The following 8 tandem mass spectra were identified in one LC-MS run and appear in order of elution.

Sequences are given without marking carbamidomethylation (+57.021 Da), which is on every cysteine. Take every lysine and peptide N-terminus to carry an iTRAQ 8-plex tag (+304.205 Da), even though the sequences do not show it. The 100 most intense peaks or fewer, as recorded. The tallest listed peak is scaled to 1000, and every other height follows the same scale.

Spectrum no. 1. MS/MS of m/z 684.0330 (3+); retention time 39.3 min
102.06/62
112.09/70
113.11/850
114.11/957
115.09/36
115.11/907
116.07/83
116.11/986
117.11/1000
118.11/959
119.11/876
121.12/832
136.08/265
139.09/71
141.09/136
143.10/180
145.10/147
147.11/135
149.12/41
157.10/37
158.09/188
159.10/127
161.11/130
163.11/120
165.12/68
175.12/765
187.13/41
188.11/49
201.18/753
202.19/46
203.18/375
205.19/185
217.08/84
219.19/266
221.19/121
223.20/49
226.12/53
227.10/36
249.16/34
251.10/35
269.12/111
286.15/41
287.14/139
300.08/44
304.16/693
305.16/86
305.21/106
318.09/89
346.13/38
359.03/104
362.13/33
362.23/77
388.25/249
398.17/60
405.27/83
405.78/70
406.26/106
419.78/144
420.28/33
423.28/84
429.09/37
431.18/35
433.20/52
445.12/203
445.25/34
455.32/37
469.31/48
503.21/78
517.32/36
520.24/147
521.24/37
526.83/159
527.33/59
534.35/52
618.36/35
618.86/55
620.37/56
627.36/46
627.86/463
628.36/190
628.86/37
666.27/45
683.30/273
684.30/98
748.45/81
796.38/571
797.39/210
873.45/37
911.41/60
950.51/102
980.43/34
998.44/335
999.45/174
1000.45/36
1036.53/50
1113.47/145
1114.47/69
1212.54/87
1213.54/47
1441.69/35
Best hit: TKVDSDLYSEER (0.99)
Cleavages seen: 10 of 11
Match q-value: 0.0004
Observed mass: 2049.077 Da
Residues the ladder does not order: L7-Y8
Peaks accounted for: 175.12 = y1; 304.16 = y2; 433.20 = y3; 520.24 = y4; 796.38 = y6; 911.41 = y7; 998.44 = y8; 1113.47 = y9; 1212.54 = y10; 406.26 = b1; 419.78 = b2^2; 469.31 = b3^2; 526.83 = b4^2; 627.86 = b6^2; 158.09 = y1-NH3; 286.15 = y2-H2O; 287.14 = y2-NH3; 503.21 = y4-NH3; 666.27 = y5-NH3; 980.43 = y8-H2O; 618.86 = b6-H2O^2; 217.08 = int SE; 251.10 = int YS; 300.08 = int DSD-H2O; 318.09 = int DSD; 346.13 = int SEE; 431.18 = int DSDL; 102.06 = imm(E); 112.09 = imm(R-NH3); 136.08 = imm(Y); 305.21 = cleaved tag; 113.11 = tag reporter; 114.11 = tag reporter; 115.11 = tag reporter; 116.11 = tag reporter; 117.11 = tag reporter; 118.11 = tag reporter; 119.11 = tag reporter; 121.12 = tag reporter; 305.16 = y2 13C; 420.28 = b2^2 13C; 521.24 = y4 13C; 527.33 = b4^2 13C; 628.36 = b6^2 13C; 628.86 = b6^2 13C2; 797.39 = y6 13C; 999.45 = y8 13C; 1000.45 = y8 13C2; 1114.47 = y9 13C; 1213.54 = y10 13C

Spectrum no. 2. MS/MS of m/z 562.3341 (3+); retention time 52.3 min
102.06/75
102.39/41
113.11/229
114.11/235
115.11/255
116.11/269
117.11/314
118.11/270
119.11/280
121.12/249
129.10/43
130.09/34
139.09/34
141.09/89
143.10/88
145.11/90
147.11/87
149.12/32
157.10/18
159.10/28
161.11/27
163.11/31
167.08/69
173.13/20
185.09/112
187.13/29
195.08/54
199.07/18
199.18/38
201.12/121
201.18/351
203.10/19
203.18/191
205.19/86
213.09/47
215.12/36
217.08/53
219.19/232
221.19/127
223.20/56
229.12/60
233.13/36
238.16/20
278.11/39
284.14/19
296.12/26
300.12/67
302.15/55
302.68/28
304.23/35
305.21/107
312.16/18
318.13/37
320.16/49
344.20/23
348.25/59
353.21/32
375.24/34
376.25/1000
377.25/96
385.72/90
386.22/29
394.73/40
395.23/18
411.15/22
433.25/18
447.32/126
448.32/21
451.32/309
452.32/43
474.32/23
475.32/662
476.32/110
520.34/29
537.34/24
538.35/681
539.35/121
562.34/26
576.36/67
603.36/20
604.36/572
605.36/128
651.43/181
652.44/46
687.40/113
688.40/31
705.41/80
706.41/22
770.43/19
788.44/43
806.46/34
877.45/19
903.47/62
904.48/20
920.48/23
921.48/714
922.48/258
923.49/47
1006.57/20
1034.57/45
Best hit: AVETTDIISK (0.99)
Cleavages seen: 9 of 9
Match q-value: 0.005
Observed mass: 1683.980 Da
Residues the ladder does not order: none
Peaks accounted for: 451.32 = y1; 538.35 = y2; 651.43 = y3; 376.25 = b1; 475.32 = b2; 604.36 = b3; 705.41 = b4; 806.46 = b5; 921.48 = b6; 1034.57 = b7; 520.34 = y2-H2O; 687.40 = b4-H2O; 788.44 = b5-H2O; 903.47 = b6-H2O; 348.25 = a1; 447.32 = a2; 576.36 = a3; 1006.57 = a7; 173.13 = int IS-CO; 185.09 = int TT-H2O; 199.07 = int TD-H2O; 201.12 = int IS; 203.10 = int TT; 217.08 = int TD; 229.12 = int VE; 300.12 = int TTD-H2O; 318.13 = int TTD; 102.06 = imm(E); 305.21 = cleaved tag; 113.11 = tag reporter; 114.11 = tag reporter; 115.11 = tag reporter; 116.11 = tag reporter; 117.11 = tag reporter; 118.11 = tag reporter; 119.11 = tag reporter; 121.12 = tag reporter; 377.25 = b1 13C; 448.32 = a2 13C; 452.32 = y1 13C; 476.32 = b2 13C; 539.35 = y2 13C; 605.36 = b3 13C; 652.44 = y3 13C; 688.40 = b4-H2O 13C; 706.41 = b4 13C; 904.48 = b6-H2O 13C; 922.48 = b6 13C; 923.49 = b6 13C2

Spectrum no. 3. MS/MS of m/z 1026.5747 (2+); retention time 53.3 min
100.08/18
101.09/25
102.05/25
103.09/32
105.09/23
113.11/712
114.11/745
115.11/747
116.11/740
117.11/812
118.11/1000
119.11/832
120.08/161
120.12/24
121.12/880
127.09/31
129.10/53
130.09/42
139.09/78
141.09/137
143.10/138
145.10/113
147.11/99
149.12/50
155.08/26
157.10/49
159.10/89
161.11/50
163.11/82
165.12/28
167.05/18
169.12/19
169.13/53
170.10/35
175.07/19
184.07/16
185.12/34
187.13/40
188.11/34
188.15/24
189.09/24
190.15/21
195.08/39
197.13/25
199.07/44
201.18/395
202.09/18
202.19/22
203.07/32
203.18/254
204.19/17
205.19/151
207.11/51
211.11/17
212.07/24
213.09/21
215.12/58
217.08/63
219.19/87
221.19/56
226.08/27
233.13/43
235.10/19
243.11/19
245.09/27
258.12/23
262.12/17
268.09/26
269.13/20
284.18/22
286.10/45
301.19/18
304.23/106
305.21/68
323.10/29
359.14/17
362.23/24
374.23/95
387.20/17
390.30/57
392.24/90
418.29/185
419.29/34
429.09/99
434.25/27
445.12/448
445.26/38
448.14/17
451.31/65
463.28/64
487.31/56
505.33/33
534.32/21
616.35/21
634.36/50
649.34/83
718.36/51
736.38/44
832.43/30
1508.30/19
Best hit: SAADSISESVPVGPK (0.90)
Cleavages seen: 6 of 14
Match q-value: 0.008
Observed mass: 2051.135 Da
Residues the ladder does not order: I6-P14
Peaks accounted for: 451.31 = y1; 392.24 = b1; 463.28 = b2; 534.32 = b3; 649.34 = b4; 736.38 = b5; 718.36 = b5-H2O; 102.05 = imm(E); 305.21 = cleaved tag; 113.11 = tag reporter; 114.11 = tag reporter; 115.11 = tag reporter; 116.11 = tag reporter; 117.11 = tag reporter; 118.11 = tag reporter; 119.11 = tag reporter; 120.12 = tag reporter; 121.12 = tag reporter

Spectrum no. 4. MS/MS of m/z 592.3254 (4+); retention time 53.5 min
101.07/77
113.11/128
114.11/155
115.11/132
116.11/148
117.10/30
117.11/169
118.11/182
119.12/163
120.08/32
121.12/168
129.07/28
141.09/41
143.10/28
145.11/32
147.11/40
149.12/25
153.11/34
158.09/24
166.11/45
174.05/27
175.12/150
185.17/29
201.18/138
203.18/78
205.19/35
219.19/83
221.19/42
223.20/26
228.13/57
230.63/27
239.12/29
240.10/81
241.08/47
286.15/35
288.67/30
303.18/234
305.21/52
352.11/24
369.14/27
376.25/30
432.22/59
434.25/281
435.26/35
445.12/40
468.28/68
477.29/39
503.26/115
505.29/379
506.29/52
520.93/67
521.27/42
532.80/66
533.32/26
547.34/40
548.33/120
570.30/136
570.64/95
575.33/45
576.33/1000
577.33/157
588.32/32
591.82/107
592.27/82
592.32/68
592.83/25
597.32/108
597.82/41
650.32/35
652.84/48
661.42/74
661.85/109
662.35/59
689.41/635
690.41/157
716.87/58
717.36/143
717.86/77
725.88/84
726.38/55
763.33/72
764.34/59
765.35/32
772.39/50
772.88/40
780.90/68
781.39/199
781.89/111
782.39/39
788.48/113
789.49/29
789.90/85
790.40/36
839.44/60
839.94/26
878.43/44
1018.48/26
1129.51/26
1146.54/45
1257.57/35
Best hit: EAALVQQEEEKAEQR (0.99)
Cleavages seen: 14 of 14
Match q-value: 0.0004
Observed mass: 2365.272 Da
Residues the ladder does not order: none
Peaks accounted for: 175.12 = y1; 303.18 = y2; 432.22 = y3; 503.26 = y4; 468.28 = y5^2; 532.80 = y6^2; 597.32 = y7^2; 661.85 = y8^2; 725.88 = y9^2; 789.90 = y10^2; 839.44 = y11^2; 434.25 = b1; 505.29 = b2; 576.33 = b3; 689.41 = b4; 788.48 = b5; 158.09 = y1-NH3; 286.15 = y2-NH3; 588.32 = y7-H2O^2; 652.84 = y8-H2O^2; 716.87 = y9-H2O^2; 717.36 = y9-NH3^2; 780.90 = y10-H2O^2; 781.39 = y10-NH3^2; 477.29 = a2; 548.33 = a3; 661.42 = a4; 592.32 = p^4; 228.13 = int VQ; 101.07 = imm(Q); 305.21 = cleaved tag; 113.11 = tag reporter; 114.11 = tag reporter; 115.11 = tag reporter; 116.11 = tag reporter; 117.10 = tag reporter; 117.11 = tag reporter; 118.11 = tag reporter; 119.12 = tag reporter; 121.12 = tag reporter; 435.26 = b1 13C; 506.29 = b2 13C; 577.33 = b3 13C; 597.82 = y7^2 13C; 662.35 = y8^2 13C; 690.41 = b4 13C; 717.86 = y9-NH3^2 13C; 726.38 = y9^2 13C; 781.89 = y10-NH3^2 13C; 782.39 = y10-NH3^2 13C2; 789.49 = b5 13C; 790.40 = y10^2 13C; 839.94 = y11^2 13C

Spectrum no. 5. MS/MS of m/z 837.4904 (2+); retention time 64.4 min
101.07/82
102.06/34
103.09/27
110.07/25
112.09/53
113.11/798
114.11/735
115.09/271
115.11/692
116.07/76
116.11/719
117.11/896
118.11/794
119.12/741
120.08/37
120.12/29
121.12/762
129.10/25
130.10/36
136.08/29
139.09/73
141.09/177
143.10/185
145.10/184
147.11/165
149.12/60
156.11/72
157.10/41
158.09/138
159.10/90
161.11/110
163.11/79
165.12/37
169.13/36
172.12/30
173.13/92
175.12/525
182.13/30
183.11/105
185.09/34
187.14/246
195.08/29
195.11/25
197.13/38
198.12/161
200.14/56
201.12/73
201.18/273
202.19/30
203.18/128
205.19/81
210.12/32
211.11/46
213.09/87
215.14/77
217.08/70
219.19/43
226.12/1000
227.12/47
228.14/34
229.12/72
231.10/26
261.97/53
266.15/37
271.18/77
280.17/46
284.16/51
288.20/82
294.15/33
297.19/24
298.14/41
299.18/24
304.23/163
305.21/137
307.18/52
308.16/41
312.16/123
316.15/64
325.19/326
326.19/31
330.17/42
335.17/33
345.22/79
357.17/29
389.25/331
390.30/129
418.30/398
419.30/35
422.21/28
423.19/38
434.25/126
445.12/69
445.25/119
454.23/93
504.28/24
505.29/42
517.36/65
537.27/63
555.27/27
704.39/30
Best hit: IVPQVETVDTLR (0.99)
Cleavages seen: 7 of 11
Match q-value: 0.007
Observed mass: 1672.966 Da
Residues the ladder does not order: P3-E6, T7-V8
Peaks accounted for: 175.12 = y1; 288.20 = y2; 389.25 = y3; 504.28 = y4; 704.39 = y6; 418.30 = b1; 517.36 = b2; 158.09 = y1-NH3; 271.18 = y2-NH3; 390.30 = a1; 298.14 = int TVD-H2O; 312.16 = int VET-H2O; 316.15 = int TVD; 325.19 = int VPQ; 330.17 = int VET; 357.17 = int QVE; 454.23 = int PQVE; 555.27 = int PQVET; 101.07 = imm(Q); 102.06 = imm(E); 112.09 = imm(R-NH3); 305.21 = cleaved tag; 113.11 = tag reporter; 114.11 = tag reporter; 115.11 = tag reporter; 116.11 = tag reporter; 117.11 = tag reporter; 118.11 = tag reporter; 119.12 = tag reporter; 120.12 = tag reporter; 121.12 = tag reporter; 326.19 = int VPQ 13C; 419.30 = b1 13C

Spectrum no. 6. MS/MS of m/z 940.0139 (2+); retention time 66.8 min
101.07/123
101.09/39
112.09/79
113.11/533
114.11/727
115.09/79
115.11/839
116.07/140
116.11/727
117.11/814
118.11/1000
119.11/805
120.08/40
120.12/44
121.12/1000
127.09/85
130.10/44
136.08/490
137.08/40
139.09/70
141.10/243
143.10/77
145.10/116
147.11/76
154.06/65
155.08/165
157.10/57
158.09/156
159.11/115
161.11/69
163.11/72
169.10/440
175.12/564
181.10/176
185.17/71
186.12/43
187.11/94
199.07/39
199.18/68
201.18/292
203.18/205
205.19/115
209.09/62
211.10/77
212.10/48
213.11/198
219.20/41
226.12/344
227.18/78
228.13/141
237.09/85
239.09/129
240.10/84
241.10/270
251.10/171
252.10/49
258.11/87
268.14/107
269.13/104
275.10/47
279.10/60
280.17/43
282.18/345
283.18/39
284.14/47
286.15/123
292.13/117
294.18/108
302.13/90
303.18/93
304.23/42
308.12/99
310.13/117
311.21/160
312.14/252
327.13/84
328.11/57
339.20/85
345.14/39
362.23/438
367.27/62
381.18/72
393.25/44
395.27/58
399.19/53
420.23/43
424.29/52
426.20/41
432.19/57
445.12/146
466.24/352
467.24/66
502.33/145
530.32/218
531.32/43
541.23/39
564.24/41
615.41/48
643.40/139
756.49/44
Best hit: GPALLVQESVDYQR (0.99)
Cleavages seen: 7 of 13
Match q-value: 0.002
Observed mass: 1878.013 Da
Residues the ladder does not order: P2-A3, V6-D11
Peaks accounted for: 175.12 = y1; 303.18 = y2; 466.24 = y3; 362.23 = b1; 530.32 = b3; 643.40 = b4; 756.49 = b5; 158.09 = y1-NH3; 286.15 = y2-NH3; 564.24 = y4-NH3; 502.33 = a3; 615.41 = a4; 282.18 = int PAL; 302.13 = int SVD; 327.13 = int QES-H2O; 345.14 = int QES; 395.27 = int PALL; 101.07 = imm(Q); 112.09 = imm(R-NH3); 136.08 = imm(Y); 113.11 = tag reporter; 114.11 = tag reporter; 115.11 = tag reporter; 116.11 = tag reporter; 117.11 = tag reporter; 118.11 = tag reporter; 119.11 = tag reporter; 120.12 = tag reporter; 121.12 = tag reporter; 137.08 = imm(Y) 13C; 283.18 = int PAL 13C; 467.24 = y3 13C; 531.32 = b3 13C

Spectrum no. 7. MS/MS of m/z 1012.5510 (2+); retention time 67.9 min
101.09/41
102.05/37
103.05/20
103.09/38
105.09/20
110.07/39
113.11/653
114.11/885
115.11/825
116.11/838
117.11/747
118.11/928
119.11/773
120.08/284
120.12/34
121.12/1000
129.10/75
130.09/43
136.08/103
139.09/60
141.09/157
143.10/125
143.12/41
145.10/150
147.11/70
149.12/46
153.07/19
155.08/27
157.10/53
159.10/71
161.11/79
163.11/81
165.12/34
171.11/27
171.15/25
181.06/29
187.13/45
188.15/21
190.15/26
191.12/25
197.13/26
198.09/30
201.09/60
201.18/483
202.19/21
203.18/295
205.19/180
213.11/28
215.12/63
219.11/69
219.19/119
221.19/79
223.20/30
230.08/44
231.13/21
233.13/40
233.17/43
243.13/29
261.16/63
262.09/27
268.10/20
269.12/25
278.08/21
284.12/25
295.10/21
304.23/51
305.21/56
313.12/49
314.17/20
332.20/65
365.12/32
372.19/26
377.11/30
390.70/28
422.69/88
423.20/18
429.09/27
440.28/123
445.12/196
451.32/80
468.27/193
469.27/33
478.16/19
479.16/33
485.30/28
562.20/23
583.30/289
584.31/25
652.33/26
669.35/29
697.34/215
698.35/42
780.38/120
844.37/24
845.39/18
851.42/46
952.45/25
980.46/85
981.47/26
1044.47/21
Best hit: YDNM(+15.99)AELFAVVK (0.99)
Cleavages seen: 6 of 11
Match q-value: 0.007
Observed mass: 2023.087 Da
Residues the ladder does not order: A5-E6, L7-V11
Peaks accounted for: 451.32 = y1; 468.27 = b1; 583.30 = b2; 697.34 = b3; 844.37 = b4; 1044.47 = b6; 780.38 = b4-CH4SO; 851.42 = b5-CH4SO; 980.46 = b6-CH4SO; 440.28 = a1; 669.35 = a3; 102.05 = imm(E); 136.08 = imm(Y); 305.21 = cleaved tag; 113.11 = tag reporter; 114.11 = tag reporter; 115.11 = tag reporter; 116.11 = tag reporter; 117.11 = tag reporter; 118.11 = tag reporter; 119.11 = tag reporter; 120.12 = tag reporter; 121.12 = tag reporter; 469.27 = b1 13C; 584.31 = b2 13C; 698.35 = b3 13C; 981.47 = b6-CH4SO 13C

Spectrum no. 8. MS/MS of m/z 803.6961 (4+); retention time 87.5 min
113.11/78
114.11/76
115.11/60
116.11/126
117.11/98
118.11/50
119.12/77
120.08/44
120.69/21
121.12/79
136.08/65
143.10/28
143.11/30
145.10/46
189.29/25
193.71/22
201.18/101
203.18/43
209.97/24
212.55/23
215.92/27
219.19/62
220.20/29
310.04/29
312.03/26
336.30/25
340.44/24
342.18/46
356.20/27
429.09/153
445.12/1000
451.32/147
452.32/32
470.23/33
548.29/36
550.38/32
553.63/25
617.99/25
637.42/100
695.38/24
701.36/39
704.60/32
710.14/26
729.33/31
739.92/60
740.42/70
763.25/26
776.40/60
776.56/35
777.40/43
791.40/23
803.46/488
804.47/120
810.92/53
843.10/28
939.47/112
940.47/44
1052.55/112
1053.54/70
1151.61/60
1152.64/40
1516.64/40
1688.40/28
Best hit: DQVEYLVQQNVIPPFCNLLSVK (0.90)
Cleavages seen: 8 of 21
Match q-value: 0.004
Observed mass: 3210.755 Da
Residues the ladder does not order: D1-Q2, V3-E4, Q8-L19
Peaks accounted for: 451.32 = y1; 550.38 = y2; 637.42 = y3; 548.29 = b2; 776.40 = b4; 939.47 = b5; 1052.55 = b6; 1151.61 = b7; 342.18 = int QNV; 470.23 = int VQQN; 729.33 = int PPFCNL; 136.08 = imm(Y); 113.11 = tag reporter; 114.11 = tag reporter; 115.11 = tag reporter; 116.11 = tag reporter; 117.11 = tag reporter; 118.11 = tag reporter; 119.12 = tag reporter; 121.12 = tag reporter; 452.32 = y1 13C; 777.40 = b4 13C; 940.47 = b5 13C; 1053.54 = b6 13C

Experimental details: Sample origin: Rattus rattus. The sample: material: INS-1E insulinoma cells; strain: INS-1E. The protein sample was treated with trypsin for digestion. Instrument: LTQ Orbitrap Velos; fragmentation: HCD.